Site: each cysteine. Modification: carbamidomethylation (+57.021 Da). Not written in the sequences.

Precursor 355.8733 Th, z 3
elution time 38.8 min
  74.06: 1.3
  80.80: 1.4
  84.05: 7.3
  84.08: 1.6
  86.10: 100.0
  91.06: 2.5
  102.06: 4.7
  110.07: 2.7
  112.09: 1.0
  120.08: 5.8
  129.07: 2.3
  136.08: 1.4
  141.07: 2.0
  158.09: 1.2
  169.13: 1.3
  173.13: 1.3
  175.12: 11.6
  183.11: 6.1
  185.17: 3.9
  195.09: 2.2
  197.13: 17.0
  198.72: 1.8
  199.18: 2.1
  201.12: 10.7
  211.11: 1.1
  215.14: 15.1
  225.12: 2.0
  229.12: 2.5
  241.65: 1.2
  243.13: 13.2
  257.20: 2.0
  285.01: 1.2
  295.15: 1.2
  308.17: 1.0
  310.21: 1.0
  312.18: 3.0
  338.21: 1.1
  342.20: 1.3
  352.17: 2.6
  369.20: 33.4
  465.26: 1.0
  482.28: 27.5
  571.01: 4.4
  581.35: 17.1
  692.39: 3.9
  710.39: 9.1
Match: ELIEVIGHR 0.99
Modified residues: none; Molecular formula: C47H80N14O14; Calculated monoisotopic mass: 1064.5978 Da; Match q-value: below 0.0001; Protein: Annexin (G4VI63); Residues: 205-213; Protein's organism: Schistosoma mansoni
Explained peaks:
m/z 84.05: Imm-E-H2O
m/z 86.10: Imm-L/I
m/z 102.06: a1
m/z 110.07: Imm-H
m/z 112.09: Imm-R-NH3
m/z 158.09: y1-NH3
m/z 175.12: y1
m/z 195.09: int. GH
m/z 201.12: int. EV-CO
m/z 211.11: int. EV-H2O
m/z 215.14: a2
m/z 225.12: b2-H2O
m/z 229.12: int. EV
m/z 241.65: y4++
m/z 243.13: b2
m/z 295.15: y2-NH3
m/z 308.17: int. IGH
m/z 312.18: y2
m/z 338.21: b3-H2O
m/z 342.20: int. IEV
m/z 352.17: y3-NH3
m/z 369.20: y3
m/z 465.26: y4-NH3
m/z 482.28: y4
m/z 581.35: y5
m/z 692.39: y6-H2O
m/z 710.39: y6

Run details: The sample derives from Schistosoma mansoni. Recorded for this sample: material: esophageal fragment; time: adult, 45 days after mouse infection. The enzyme used for digestion was trypsin.